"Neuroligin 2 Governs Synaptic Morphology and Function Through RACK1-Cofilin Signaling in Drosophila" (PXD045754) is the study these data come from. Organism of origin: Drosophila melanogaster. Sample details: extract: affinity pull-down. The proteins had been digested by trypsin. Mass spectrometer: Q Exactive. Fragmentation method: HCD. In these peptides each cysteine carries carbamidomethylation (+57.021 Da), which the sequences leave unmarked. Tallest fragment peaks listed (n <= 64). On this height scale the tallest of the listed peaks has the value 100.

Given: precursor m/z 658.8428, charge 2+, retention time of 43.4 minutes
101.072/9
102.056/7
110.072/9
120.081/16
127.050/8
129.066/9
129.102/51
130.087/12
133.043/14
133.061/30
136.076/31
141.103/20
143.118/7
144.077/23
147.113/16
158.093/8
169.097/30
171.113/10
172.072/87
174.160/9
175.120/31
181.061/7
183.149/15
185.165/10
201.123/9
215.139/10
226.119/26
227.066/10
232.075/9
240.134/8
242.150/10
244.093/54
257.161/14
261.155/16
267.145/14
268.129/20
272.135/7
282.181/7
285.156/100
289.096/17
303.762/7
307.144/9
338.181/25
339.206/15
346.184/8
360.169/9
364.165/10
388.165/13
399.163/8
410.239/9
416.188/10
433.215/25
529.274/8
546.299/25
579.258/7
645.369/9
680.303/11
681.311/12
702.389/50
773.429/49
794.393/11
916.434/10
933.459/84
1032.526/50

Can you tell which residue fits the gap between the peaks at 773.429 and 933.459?
The gap comes to 160.030. The residue that fits is cysteine (C) with carbamidomethylation, residue mass 160.031.

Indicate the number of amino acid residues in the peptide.
13 residues long.

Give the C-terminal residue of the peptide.
R, that is, arginine.

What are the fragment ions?
m/z 175.120: y1 +R
m/z 346.184: y3 +GN
m/z 433.215: y4 +S
m/z 546.299: y5 +L
m/z 645.369: y6 +V
m/z 702.389: y7 +G
m/z 773.429: y8 +A
m/z 933.459: y9 +C
m/z 1032.526: y10 +V
m/z 172.072: b2 +NG
m/z 285.156: b3 +L
m/z 158.093: y1-17
m/z 272.135: y2-17
m/z 416.188: y4-17
m/z 529.274: y5-17
m/z 916.434: y9-17
m/z 267.145: b3-18
m/z 268.129: b3-17
m/z 144.077: a2
m/z 257.161: a3
m/z 101.072: int AG-28
m/z 129.066: int AG
m/z 143.118: int GL-28
m/z 171.113: int GL
m/z 201.123: int LS
m/z 232.075: int CA
m/z 289.096: int CAG
m/z 388.165: int VCAG
m/z 133.043: immonium C(cam)

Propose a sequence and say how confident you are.
1. NGLVCAGVLSGNR (0.99)

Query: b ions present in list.
b2 and b3.

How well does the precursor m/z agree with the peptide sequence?
Calculated m/z: 658.8406; error: +3.3 ppm.

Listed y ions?
y1, y3, y4, y5, y6, y7, y8, y9 and y10.

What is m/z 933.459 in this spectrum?
m/z 933.459 represents y9, namely the last 9 residues (CAGVLSGNR), charge 1+.